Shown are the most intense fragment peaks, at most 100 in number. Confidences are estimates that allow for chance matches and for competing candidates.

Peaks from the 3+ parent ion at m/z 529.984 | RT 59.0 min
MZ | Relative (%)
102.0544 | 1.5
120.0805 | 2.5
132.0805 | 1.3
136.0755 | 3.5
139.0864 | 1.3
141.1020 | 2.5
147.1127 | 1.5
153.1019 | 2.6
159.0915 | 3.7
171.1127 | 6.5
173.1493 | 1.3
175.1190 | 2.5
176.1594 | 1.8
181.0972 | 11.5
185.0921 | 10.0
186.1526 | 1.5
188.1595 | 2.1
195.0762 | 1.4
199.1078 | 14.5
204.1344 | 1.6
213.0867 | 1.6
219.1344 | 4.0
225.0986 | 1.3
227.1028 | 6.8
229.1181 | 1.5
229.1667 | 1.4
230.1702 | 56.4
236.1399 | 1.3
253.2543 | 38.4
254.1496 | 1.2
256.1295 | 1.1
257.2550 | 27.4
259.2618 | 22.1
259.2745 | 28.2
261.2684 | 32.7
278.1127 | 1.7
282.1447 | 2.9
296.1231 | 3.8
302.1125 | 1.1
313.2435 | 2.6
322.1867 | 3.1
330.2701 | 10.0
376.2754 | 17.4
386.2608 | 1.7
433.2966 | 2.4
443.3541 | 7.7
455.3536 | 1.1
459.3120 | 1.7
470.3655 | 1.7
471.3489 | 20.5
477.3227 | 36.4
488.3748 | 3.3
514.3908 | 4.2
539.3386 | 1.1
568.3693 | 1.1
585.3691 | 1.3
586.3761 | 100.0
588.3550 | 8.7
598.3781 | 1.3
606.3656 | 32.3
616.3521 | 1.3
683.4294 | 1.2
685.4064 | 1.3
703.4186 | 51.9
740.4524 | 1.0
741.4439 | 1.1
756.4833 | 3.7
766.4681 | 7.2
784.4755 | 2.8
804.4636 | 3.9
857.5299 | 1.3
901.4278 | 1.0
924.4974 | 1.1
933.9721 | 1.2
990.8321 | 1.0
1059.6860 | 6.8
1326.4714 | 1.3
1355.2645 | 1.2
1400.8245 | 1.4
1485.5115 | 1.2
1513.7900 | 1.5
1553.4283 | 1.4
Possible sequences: {"K(tmt)LDPTTPETK(tmt)": "95%"}
Chemical formula: C65[13C]8H124N14[15N]2O22; Bond coverage: 8 of 9; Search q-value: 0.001; Protein match: Elongation factor 1-gamma (MGAL_10B038562, A0A8B6FH66); Species: Mytilus galloprovincialis; Measured neutral mass: 1586.930 Da
Fragment annotation:
m/z 376.2754: y1
m/z 477.3227: y2
m/z 606.3656: y3
m/z 703.4186: y4
m/z 804.4636: y5
m/z 471.3489: b2
m/z 586.3761: b3
m/z 683.4294: b4
m/z 784.4755: b5
m/z 459.3120: y2-H2O
m/z 588.3550: y3-H2O
m/z 685.4064: y4-H2O
m/z 568.3693: b3-H2O
m/z 766.4681: b5-H2O
m/z 330.2701: a1
m/z 443.3541: a2
m/z 756.4833: a5
m/z 171.1127: internal PT-CO
m/z 181.0972: internal PT-H2O
m/z 185.0921: internal DP-CO
m/z 199.1078: internal PT
m/z 213.0867: internal DP
m/z 227.1028: internal PE
m/z 229.1181: internal LD
m/z 102.0544: imm. E
m/z 230.1702: whole tag

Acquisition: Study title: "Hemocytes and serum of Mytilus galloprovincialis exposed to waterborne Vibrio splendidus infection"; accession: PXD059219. This one is from Mytilus galloprovincialis. Sample details: run type: fraction series; material: hemocytes; tmt mix: 5 control and 5 Vibrio splendidus infected pools; fraction: high pH fraction 4. Digestion of the proteins employed trypsin. Instrument | LTQ Orbitrap Elite.